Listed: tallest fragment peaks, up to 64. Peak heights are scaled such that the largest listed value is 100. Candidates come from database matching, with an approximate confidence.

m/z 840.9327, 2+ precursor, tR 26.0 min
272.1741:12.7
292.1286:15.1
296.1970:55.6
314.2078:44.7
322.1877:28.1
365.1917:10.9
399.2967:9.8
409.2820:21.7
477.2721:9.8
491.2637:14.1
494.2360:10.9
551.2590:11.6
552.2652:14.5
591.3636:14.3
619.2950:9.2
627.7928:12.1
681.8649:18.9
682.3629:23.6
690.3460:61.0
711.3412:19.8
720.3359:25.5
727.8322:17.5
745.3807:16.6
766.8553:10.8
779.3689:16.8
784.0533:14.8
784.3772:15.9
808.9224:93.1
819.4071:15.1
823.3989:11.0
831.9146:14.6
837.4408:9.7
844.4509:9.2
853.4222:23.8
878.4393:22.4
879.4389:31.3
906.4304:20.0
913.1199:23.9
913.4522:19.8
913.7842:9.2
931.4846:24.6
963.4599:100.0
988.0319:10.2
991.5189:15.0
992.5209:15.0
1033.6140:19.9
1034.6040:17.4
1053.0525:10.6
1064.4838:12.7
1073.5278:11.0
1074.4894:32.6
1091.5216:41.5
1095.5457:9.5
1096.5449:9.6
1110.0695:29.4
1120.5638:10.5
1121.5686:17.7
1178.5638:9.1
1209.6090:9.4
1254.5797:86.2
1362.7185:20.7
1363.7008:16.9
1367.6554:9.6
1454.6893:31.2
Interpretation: LLSIYQGSVNDNVMK (prob. 0.99)
Modified residues: none | Formula: C73H121N19O24S | Explained intensity: 40% | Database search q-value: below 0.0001 | Species: Myxococcus xanthus | Order not shown by the fragments: N10-D11, N12-K15
Ion assignments:
y9 963.4599
y11 1254.5797
b3-H2O 296.1970
b3 314.2078
y10 1091.5216
y10-NH3 1074.4894
y13 1454.6893
y6 720.3359
b4-H2O 409.2820
y8 906.4304
y14++ 784.3772
y7 819.4071
precursor-H2O++ 831.9146
y4 491.2637
y11++ 627.7928
int LSIY 477.2721
y12 1367.6554
b8-H2O 844.4509

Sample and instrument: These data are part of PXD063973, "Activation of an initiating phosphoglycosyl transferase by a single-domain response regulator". The analysed material came from Myxococcus xanthus DK 1622. Cells grown exponentially in 1% CTT broth; whole-cell SLS lysis, trypsin digest and DIA, or biotin labelling, streptavidin pull-down and on-bead digest with DDA; nanoLC C18, Orbitrap Exploris 480, HCD. Recorded for this sample: strain: DK1622 background; material: cells. Peptides were produced with trypsin as the protease. Which instrument and fragmentation? Orbitrap Exploris 480 and HCD.